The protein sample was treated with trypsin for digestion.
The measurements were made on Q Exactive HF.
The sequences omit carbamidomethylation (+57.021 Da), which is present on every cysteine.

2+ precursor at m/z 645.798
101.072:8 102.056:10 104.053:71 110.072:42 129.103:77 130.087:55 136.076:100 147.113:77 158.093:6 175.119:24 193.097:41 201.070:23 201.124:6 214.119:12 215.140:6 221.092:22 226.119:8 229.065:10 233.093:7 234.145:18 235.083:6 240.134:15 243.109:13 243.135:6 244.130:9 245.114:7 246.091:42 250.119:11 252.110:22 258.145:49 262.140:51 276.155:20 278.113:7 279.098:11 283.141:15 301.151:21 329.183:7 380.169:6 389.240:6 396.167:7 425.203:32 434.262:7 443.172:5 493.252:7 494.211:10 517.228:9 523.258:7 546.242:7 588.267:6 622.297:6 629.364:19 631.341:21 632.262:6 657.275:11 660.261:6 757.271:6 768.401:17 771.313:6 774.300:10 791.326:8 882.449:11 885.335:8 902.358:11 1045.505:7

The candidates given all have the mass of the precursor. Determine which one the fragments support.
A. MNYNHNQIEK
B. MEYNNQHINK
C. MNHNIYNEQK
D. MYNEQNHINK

A
Series b and y, matched ions: 12 for A, 1 for B, 4 for C and 2 for D.

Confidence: 99%
Ion assignments:
147.113 y(1) +K
276.155 y(2) +E
389.240 y(3) +I
631.341 y(5) +NQ
768.401 y(6) +H
882.449 y(7) +N
1045.505 y(8) +Y
523.258 y(8) 2+
246.091 b(2) +MN
660.261 b(5) +YNH
774.300 b(6) +N
902.358 b(7) +Q
129.103 y(1)-H2O
130.087 y(1)-NH3
258.145 y(2)-H2O
229.065 b(2)-NH3
757.271 b(6)-NH3
885.335 b(7)-NH3
443.172 b(7)-NH3 2+
632.262 a(5)
215.140 internal IE-CO
243.109 internal NQ
243.135 internal IE
250.119 internal NY-CO
252.110 internal NH
278.113 internal NY
380.169 internal HNQ
493.252 internal HNQI
494.211 internal NHNQ
101.072 imm. Q
102.056 imm. E
104.053 imm. M
110.072 imm. H
136.076 imm. Y